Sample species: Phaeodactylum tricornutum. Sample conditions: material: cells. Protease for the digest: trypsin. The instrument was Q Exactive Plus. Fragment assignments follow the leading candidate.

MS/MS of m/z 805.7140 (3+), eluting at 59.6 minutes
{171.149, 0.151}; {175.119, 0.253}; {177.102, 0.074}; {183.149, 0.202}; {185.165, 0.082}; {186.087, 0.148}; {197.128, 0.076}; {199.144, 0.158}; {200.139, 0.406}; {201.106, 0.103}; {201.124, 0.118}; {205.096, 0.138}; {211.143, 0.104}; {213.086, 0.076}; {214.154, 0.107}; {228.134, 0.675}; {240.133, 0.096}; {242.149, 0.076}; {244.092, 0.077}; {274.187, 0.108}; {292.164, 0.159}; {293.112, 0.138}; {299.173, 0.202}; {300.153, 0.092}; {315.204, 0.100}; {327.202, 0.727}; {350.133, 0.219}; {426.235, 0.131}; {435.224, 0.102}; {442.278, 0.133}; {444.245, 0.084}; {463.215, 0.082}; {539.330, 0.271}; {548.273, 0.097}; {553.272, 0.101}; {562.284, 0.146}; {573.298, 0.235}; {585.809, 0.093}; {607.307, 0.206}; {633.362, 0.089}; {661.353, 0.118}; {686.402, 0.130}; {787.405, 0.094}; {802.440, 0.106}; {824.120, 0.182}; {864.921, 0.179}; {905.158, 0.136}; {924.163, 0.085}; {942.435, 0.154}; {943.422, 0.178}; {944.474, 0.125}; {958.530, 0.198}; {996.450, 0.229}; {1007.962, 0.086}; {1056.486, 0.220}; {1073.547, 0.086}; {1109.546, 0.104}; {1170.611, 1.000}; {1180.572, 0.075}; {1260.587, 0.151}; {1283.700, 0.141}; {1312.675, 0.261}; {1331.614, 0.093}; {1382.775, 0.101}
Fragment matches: 175.119 y1+, 177.102 a2+, 205.096 b2+, 553.272 y4+, 942.435 y18++, 943.422 y8+, 1007.962 y19++, 1056.486 y9+, 1260.587 y11+, 1331.614 y12+
Putative peptide: FGVPMGFGGPHAGFLSTSDQYSR
Est. probability: 0.90
Other possibilities: none found
Mods: none; Mass error: +3.6 ppm; Bond coverage: 9 of 22; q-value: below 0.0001; Organism: Phaeodactylum tricornutum; Precursor neutral mass: 2414.120 Da; Stretches of unproven order: F1-G2, V3-P4, G6-H11, G13-F14, S16-D19, Q20-S22
Probably co-isolated: NIVIPDGVTVEINAR (2+), giving 228.134 b2+, 327.202 b3+, 802.440 y7+, 958.530 y9+, 1170.611 y11+, 1283.700 y12+